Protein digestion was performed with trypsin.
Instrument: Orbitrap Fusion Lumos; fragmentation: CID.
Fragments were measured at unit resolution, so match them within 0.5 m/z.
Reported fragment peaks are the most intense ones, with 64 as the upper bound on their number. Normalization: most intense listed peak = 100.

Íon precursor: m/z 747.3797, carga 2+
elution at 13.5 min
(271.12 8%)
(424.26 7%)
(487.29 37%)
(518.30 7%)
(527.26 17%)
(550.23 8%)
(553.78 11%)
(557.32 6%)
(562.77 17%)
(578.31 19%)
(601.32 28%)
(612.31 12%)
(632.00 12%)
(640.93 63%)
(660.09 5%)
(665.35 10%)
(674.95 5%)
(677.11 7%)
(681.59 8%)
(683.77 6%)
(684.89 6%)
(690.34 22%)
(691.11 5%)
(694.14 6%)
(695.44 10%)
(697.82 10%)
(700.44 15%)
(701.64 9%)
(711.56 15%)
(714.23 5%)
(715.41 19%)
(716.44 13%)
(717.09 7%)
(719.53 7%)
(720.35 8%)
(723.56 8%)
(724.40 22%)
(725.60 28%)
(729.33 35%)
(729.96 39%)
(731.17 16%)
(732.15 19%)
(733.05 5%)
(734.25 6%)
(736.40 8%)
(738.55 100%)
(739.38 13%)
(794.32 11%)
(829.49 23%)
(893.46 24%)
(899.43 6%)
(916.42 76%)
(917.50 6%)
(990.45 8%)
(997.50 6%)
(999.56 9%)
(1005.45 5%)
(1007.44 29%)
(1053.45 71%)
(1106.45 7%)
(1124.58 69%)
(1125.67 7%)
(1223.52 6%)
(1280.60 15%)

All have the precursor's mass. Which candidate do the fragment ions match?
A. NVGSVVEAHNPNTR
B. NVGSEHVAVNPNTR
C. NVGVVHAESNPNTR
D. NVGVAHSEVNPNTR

The answer is D. Matches (b and y ions) = 13 for A, 14 for B, 14 for C and 21 for D.

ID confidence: high
Assignments:
* 487.29 = y4
* 601.32 = y5
* 700.44 = y6
* 829.49 = y7
* 916.42 = y8
* 1053.45 = y9
* 527.26 = y9 2+
* 1124.58 = y10
* 562.77 = y10 2+
* 1223.52 = y11
* 612.31 = y11 2+
* 1280.60 = y12
* 640.93 = y12 2+
* 690.34 = y13 2+
* 271.12 = b3
* 578.31 = b6
* 665.35 = b7
* 794.32 = b8
* 893.46 = b9
* 1007.44 = b10
* 899.43 = y8-NH3
* 518.30 = y9-H2O 2+
* 1106.45 = y10-H2O
* 553.78 = y10-H2O 2+
* 632.00 = y12-H2O 2+
* 681.59 = y13-H2O 2+
* 424.26 = b5-NH3
* 990.45 = b10-NH3
* 550.23 = a6
* 738.55 = parent-H2O 2+
* 917.50 = y8 isotope
* 1125.67 = y10 isotope